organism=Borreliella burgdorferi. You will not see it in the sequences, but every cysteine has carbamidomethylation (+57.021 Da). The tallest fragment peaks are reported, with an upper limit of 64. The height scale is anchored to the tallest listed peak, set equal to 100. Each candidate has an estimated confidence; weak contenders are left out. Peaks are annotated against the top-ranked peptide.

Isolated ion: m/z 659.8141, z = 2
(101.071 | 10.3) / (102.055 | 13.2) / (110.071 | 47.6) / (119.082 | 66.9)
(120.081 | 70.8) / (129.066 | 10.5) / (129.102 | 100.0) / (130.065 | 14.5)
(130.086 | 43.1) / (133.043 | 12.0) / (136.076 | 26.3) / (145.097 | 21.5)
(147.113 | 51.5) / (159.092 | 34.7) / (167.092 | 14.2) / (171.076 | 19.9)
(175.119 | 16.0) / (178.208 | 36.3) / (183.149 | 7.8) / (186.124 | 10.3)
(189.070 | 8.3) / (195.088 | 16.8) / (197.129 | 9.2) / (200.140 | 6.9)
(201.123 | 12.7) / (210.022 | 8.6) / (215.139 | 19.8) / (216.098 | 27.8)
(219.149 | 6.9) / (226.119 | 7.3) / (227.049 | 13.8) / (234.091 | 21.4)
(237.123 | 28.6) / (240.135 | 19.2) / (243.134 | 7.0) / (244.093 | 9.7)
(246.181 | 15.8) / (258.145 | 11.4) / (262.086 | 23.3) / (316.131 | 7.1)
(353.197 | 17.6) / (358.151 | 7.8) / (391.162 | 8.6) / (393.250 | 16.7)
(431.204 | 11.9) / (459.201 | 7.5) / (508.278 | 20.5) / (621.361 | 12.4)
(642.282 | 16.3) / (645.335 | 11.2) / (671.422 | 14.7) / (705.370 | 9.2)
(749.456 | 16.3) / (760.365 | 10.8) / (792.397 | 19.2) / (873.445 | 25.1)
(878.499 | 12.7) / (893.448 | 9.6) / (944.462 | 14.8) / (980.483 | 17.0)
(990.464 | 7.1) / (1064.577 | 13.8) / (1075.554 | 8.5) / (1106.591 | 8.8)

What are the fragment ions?
ion	m/z
y1+ +K	147.113
y2+ +V	246.181
y3+ +F	393.250
y4+ +N(deam)	508.278
y5+ +I	621.361
y1-H2O+	129.102
y1-NH3+	130.086
y9-H3PO4+	1064.577
a1+	129.066
imm. F	120.081

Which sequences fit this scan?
{"(ac)-NNS(ph)LFIN(deam)FVK": "probable, 90%"}

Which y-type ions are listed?
y1, y2, y3, y4 and y5.

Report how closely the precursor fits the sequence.
From the calculated m/z, 659.8076, an error of +9.9 ppm follows.

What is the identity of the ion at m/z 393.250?
The peak at m/z 393.250 is the ion y3+, which here means the last 3 residues (FVK), charge 1+.